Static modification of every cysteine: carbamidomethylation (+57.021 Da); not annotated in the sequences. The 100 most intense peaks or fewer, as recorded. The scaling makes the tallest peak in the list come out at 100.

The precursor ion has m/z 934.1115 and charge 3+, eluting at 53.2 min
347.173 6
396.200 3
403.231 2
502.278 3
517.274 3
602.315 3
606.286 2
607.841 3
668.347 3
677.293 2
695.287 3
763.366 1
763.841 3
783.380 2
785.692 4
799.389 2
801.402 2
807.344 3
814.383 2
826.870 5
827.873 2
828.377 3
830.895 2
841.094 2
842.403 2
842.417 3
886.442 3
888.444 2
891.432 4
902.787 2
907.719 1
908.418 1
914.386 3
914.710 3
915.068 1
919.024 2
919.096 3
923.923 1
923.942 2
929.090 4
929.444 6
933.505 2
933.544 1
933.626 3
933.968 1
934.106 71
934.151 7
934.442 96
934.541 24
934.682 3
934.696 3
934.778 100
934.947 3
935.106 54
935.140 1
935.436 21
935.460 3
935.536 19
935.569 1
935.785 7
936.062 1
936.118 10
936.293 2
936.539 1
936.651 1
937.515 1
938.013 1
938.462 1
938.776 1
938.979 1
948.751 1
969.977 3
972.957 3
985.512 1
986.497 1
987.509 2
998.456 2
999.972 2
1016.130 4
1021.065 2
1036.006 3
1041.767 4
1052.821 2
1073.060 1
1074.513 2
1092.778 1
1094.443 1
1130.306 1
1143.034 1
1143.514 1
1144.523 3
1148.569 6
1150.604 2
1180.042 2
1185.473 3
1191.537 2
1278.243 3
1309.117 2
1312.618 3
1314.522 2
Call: GAFAVAHEATTCHGEIYVSGGSLFYR
How sure: probable, 90%
Formula: C125H182N34O38S | Matched intensity: 33% | Bond coverage: 8 of 25 | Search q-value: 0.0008 | Protein match: Kelch repeat and BTB domain-containing protein 11 (KBTBD11, O94819) | Neutral mass: 2799.313 Da
Marked peaks:
347.173  b4
517.274  b6
668.347  y5-NH3
677.293  b13++
783.380  b8
826.870  b16++
842.403  y23+++
886.442  y8
908.418  b17++
934.106  prec+++
934.442  prec+++ isotope
985.512  y9
1148.569  y10

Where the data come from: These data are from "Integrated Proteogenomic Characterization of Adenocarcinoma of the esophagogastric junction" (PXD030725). Organism of origin: Homo sapiens. Conditions of this sample: material: esophagogastric junction tissue. The proteins underwent trypsin digestion. Acquired on autoflex.